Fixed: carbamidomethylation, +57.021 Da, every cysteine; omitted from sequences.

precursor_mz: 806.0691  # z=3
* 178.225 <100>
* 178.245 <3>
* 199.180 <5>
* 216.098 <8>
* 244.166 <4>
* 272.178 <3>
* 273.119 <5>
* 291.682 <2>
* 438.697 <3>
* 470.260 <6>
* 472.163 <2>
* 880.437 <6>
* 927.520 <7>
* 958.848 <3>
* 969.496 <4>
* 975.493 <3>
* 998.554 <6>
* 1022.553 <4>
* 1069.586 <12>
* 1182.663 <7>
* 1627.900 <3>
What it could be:
1. SQGISM[Oxidation]EGDAELLAATEVKPEPK, probability 90%
Molecular formula: C102H170N26O39S; Calculated mass: 2415.1839 Da; Precursor mass error: +0.6 ppm; Explained intensity: 28%; Bonds covered: 8 of 22; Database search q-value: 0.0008; Residues the ladder does not order: S1-Q2, I4-L12, T16-K19, P20-E21, P22-K23
Annotated peaks:
* 178.225 <100> = n/a
* 178.245 <3> = n/a
* 199.180 <5> = n/a
* 216.098 <8> = b2
* 244.166 <4> = y2
* 272.178 <3> = n/a
* 273.119 <5> = b3
* 291.682 <2> = n/a
* 438.697 <3> = n/a
* 470.260 <6> = y4
* 472.163 <2> = n/a
* 880.437 <6> = n/a
* 927.520 <7> = y8
* 958.848 <3> = n/a
* 969.496 <4> = n/a
* 975.493 <3> = n/a
* 998.554 <6> = y9
* 1022.553 <4> = n/a
* 1069.586 <12> = y10
* 1182.663 <7> = y11
* 1627.900 <3> = n/a

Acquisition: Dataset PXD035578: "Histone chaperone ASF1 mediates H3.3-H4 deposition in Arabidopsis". organism=Arabidopsis thaliana. The study asks whether the Arabidopsis histone chaperone ASF1 works with the HIRA (H3.3) or CAF-1 (H3.1) deposition pathway. Immunoprecipitation-mass spectrometry of tagged ASF1A and ASF1B from inflorescences identified interacting proteins, alongside genetic, chromatin and transcriptomic analyses of asf1 mutants. Sample conditions: strain: Col-0; method: IP-MS, 140 min gradient, Orbitrap. The digest was prepared with trypsin. MS2 fragmentation method: HCD.